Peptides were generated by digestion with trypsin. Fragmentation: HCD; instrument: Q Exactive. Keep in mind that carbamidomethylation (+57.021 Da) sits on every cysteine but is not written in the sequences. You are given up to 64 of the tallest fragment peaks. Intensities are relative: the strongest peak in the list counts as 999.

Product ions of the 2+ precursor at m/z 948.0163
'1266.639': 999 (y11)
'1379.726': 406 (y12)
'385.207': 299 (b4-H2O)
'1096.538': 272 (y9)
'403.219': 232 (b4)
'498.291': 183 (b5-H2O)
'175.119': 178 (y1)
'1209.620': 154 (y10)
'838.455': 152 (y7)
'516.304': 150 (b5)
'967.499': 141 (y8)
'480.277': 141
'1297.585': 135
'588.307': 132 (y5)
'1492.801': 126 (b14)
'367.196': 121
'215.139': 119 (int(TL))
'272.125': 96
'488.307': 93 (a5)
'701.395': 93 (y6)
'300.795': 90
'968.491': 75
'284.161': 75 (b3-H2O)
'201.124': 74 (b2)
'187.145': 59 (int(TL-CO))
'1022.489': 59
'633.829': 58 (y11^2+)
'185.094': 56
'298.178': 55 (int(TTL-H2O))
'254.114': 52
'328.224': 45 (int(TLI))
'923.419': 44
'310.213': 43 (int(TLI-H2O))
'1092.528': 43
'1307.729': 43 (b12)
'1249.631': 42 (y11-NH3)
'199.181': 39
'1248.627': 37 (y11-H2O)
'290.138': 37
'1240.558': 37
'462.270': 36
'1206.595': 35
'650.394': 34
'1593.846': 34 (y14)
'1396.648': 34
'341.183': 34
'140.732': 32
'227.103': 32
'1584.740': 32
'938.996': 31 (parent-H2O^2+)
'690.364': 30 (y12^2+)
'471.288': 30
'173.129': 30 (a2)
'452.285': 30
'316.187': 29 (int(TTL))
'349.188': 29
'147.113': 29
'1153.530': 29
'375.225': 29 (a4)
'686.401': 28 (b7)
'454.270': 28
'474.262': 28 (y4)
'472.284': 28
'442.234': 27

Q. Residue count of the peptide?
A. 17 residues in total.

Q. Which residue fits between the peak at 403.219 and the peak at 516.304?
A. A gap of 113.085 fits leucine or isoleucine (L/I), residue mass 113.084.

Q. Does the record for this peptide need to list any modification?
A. No, none to report.

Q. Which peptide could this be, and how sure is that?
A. {"ISTTLIGLEEHLNALDR": "99%"}

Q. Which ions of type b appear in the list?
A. b2, b4, b5, b7, b12 and b14.

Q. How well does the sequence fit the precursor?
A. A theoretical m/z of 948.0153 puts the error at +1.1 ppm.

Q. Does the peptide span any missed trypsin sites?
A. Missed cleavages: none.